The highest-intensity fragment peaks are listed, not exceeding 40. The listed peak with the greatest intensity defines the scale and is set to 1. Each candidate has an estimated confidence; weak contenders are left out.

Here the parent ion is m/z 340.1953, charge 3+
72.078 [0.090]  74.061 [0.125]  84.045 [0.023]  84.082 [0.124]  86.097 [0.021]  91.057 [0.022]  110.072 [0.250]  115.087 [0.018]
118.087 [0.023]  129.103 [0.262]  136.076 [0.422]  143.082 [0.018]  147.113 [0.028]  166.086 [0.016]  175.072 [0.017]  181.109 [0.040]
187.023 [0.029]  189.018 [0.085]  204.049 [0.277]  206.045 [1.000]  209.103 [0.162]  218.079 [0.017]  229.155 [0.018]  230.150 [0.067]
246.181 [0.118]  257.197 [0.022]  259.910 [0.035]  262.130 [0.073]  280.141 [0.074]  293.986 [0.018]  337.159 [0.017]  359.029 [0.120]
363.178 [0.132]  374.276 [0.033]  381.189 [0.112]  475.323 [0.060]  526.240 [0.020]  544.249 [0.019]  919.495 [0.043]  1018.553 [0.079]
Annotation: 118.087: y1 +V, 246.181: y2 +K, 374.276: y3 +K, 475.323: y4 +T, 209.103: b2 +HA, 280.141: b3 +A, 381.189: b4 +T, 544.249: b5 +Y, 229.155: y2-NH3, 262.130: b3-H2O, 363.178: b4-H2O, 526.240: b5-H2O, 181.109: a2, 74.061: imm T, 84.082: imm K-NH3, 110.072: imm H, 136.076: imm Y
Leading candidate: HAATYTKKV
Est. probability: 99%
Modified residues: none | Formula: C46H75N13O13 | Precursor mass error: +3.3 ppm | Matched intensity: 44% | Backbone bonds with an ion: 7 of 8 | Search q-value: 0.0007 | Organism: Homo sapiens | Precursor neutral mass: 1017.564 Da | Order taken from the database: H1-A2

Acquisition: The biological material was derived from Homo sapiens. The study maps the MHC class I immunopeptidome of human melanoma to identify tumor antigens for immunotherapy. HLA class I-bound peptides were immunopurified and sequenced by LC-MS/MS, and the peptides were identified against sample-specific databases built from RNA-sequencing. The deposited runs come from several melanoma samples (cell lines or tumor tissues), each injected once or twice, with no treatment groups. The sample: extract: MHC class I immunoprecipitated peptides. These are peptides measured without any protease digest. Instrument | orbitrap.